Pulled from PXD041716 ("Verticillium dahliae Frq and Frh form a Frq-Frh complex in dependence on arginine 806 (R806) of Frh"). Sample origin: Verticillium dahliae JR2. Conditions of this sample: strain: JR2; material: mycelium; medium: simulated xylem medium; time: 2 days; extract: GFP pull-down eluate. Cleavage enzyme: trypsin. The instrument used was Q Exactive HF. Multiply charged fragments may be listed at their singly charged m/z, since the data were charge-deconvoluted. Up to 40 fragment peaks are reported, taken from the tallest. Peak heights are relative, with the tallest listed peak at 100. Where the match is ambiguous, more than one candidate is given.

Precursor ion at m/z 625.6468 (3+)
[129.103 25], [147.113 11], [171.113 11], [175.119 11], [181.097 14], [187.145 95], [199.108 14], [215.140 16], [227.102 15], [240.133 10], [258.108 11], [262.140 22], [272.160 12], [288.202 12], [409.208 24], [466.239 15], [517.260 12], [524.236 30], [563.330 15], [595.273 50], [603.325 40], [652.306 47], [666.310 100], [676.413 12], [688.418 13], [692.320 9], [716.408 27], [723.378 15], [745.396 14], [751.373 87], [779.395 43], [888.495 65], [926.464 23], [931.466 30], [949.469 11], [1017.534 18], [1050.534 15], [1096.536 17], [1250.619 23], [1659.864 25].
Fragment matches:
147.113: y1
262.140: y2
409.208: y3
524.236: y4
595.273: y5
666.310: y6
779.395: y7
926.464: y8
272.160: b3
466.239: b5
652.306: b7
751.373: b8
949.469: b10
1096.536: b11
129.103: y1-H2O
931.466: b10-H2O
723.378: a8
171.113: LG internal
181.097: PT-H2O internal
199.108: PT internal
258.108: AAD internal
Suggested sequence: ASLGHGEVPTFLAADFDK
Estimated probability: 0.99
Lower-ranked matches: none found
Modifications: none | Chemical formula: C85H127N21O27 | Calculated mass: 1873.9210 Da | Backbone bonds with an ion: 12 of 17 | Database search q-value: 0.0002 | Observed mass: 1873.919 Da